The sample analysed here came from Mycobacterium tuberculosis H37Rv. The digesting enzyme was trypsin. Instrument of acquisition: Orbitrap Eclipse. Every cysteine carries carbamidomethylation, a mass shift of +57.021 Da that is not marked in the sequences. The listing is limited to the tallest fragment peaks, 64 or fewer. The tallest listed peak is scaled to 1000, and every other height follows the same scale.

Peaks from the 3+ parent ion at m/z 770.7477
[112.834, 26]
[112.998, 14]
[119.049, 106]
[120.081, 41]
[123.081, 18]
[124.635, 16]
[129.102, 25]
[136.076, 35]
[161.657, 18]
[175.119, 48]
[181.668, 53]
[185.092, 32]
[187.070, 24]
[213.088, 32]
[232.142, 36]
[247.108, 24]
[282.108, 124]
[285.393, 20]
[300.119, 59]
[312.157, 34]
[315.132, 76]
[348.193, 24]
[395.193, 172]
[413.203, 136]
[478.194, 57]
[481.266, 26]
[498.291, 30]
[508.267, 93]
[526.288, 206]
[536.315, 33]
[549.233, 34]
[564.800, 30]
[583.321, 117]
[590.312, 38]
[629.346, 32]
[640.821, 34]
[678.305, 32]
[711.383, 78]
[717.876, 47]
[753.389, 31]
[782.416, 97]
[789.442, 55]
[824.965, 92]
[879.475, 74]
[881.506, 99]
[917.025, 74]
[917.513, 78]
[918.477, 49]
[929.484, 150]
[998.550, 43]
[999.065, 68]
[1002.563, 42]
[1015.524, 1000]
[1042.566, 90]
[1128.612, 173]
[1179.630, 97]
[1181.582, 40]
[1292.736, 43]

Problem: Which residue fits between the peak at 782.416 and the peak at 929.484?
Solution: Spacing 147.068 -> phenylalanine (F), residue mass 147.068.

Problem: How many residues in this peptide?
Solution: It has 22 residues.

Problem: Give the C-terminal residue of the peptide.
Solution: R, arginine.

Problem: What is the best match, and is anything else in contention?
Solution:
  ADQYALALTAIHLFAGAPPVDR (confidence 99%)

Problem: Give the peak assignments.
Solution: immonium F = 120.08, immonium Y = 136.08, y1+ = 175.12, b2+ = 187.07, PVD internal = 312.16, b3+ = 315.13, YAL internal = 348.19, b4+ = 478.19, b5+ = 549.23, y5+ = 583.32, y11++ = 590.31, y7+ = 711.38, y8+ = 782.42, y15++ = 789.44, y16++ = 824.97, y17++ = 881.51, y18++ = 917.03, y9+ = 929.48, y19++ = 998.55, y10+ = 1042.57, y11+ = 1179.63, y12+ = 1292.74
Likely also present: DPSLLPGAIEEMLR (2+), giving b2+ = 213.09, b3+ = 300.12, b4+ = 413.20, b5+ = 526.29, y8+ = 918.48, y9+ = 1015.52, y10+ = 1128.61